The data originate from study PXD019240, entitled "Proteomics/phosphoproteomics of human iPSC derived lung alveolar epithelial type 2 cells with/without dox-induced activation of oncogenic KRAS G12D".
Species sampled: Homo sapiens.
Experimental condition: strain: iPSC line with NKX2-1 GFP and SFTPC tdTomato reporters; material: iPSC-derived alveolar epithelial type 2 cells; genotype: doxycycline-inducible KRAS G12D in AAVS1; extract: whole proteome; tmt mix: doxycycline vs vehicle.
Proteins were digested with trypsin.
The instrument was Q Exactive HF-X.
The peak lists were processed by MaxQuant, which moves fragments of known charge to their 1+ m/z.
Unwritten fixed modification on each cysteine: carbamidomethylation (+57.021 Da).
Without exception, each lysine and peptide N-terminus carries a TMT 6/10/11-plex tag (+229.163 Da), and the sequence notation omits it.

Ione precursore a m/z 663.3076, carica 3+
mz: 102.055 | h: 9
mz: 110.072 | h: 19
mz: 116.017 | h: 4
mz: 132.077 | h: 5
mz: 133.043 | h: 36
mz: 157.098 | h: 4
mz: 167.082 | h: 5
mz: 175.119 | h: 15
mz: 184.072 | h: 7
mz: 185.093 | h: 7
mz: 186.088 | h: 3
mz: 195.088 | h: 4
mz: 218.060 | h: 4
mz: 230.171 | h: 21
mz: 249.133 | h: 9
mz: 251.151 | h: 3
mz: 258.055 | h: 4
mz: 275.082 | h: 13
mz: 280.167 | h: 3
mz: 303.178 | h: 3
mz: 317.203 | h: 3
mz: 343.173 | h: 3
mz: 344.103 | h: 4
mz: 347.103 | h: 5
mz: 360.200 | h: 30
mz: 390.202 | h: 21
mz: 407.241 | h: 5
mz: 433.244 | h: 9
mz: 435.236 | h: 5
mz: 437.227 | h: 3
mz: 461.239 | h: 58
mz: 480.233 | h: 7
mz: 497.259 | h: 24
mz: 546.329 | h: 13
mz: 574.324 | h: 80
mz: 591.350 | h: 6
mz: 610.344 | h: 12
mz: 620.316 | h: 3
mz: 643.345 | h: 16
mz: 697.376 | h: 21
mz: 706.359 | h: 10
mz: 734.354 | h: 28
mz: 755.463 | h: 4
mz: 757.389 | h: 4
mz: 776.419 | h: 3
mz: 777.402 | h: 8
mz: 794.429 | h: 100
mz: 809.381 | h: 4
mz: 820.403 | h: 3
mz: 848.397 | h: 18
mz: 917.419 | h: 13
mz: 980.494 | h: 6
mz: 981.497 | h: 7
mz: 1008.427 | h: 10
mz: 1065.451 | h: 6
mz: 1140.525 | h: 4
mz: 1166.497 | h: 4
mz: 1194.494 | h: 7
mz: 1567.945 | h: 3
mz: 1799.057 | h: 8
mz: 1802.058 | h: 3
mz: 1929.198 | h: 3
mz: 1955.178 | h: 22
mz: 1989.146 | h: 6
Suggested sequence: CALCNCGEPSLHGQR, almost certain
Molecular formula: C76[13C]4H131N26[15N]O26S3; Monoisotopic mass: 1986.9025 Da; Mass error: -0.8 ppm; Intensity explained: 83%; Backbone bonds with an ion: 14 of 14; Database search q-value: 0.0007; Source protein: Histone-lysine N-methyltransferase 2D (KMT2D, O14686); Residues the ladder does not order: none
Assignments:
794.429 → y7
574.324 → b3
461.239 → b2
133.043 → C(cam) immonium
360.200 → y3
734.354 → b4
497.259 → y4
230.171 → tag ion
390.202 → b1
697.376 → y6
110.072 → H immonium
848.397 → b5
175.119 → y1
546.329 → a3
275.082 → int. CN
610.344 → y5
1008.427 → b6
706.359 → a4
249.133 → y4^2
102.055 → E immonium
433.244 → a2
777.402 → y7-NH3
480.233 → y4-NH3
1194.494 → b8
185.093 → int. PS
980.494 → y9
1065.451 → b7
435.236 → int. PSLH
347.103 → int. CGE
167.082 → int. PS-H2O
1166.497 → a8
218.060 → int. CG
157.098 → int. PS-CO
195.088 → int. HG
1140.525 → y10
620.316 → int. PSLHGQ
776.419 → y7-H2O
820.403 → a5
303.178 → y2
343.173 → y3-NH3
251.151 → int. LH
186.088 → int. GQ